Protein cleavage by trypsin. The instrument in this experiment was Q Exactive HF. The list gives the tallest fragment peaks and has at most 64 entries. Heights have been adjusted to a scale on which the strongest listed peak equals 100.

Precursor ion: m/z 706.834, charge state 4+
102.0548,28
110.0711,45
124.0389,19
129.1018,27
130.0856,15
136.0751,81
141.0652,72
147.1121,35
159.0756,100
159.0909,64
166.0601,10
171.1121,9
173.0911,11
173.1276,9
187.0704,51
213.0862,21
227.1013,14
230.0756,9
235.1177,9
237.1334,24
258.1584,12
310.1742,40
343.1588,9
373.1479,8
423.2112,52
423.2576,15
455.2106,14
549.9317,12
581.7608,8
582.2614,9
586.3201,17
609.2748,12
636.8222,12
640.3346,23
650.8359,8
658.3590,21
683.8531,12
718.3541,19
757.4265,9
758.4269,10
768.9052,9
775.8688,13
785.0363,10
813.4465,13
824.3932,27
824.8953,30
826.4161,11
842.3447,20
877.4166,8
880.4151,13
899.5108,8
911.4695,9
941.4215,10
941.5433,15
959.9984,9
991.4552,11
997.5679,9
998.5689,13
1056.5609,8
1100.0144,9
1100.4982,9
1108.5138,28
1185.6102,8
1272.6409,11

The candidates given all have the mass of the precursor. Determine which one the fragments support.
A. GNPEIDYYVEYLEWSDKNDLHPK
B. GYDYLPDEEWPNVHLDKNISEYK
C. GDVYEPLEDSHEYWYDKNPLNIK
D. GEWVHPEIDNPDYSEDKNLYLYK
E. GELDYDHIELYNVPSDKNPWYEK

Choice D (GEWVHPEIDNPDYSEDKNLYLYK).

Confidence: near certain, 99%
Ions assigned: 147.1121 -> y1 +K; 310.1742 -> y2 +Y; 423.2576 -> y3 +L; 586.3201 -> y4 +Y; 813.4465 -> y6 +NL; 941.5433 -> y7 +K; 1056.5609 -> y8 +D; 1185.6102 -> y9 +E; 1272.6409 -> y10 +S; 636.8222 -> y10^2; 718.3541 -> y11^2 +Y; 775.8688 -> y12^2 +D; 824.3932 -> y13^2 +P; 549.9317 -> y13^3; 1108.5138 -> y18^2; 785.0363 -> y19^3 +H; 187.0704 -> b2 +GE; 373.1479 -> b3 +W; 609.2748 -> b5 +VH; 129.1018 -> y1-H2O; 130.0856 -> y1-NH3; 159.0756 -> a2; 213.0862 -> int PD; 227.1013 -> int PE; 230.0756 -> int DN; 235.1177 -> int HP; 237.1334 -> int VH; 343.1588 -> int IDN; 423.2112 -> int WVH; 455.2106 -> int PEID; 102.0548 -> E immonium; 110.0711 -> H immonium; 136.0751 -> Y immonium; 159.0909 -> W immonium; 824.8953 -> y13^2 isotope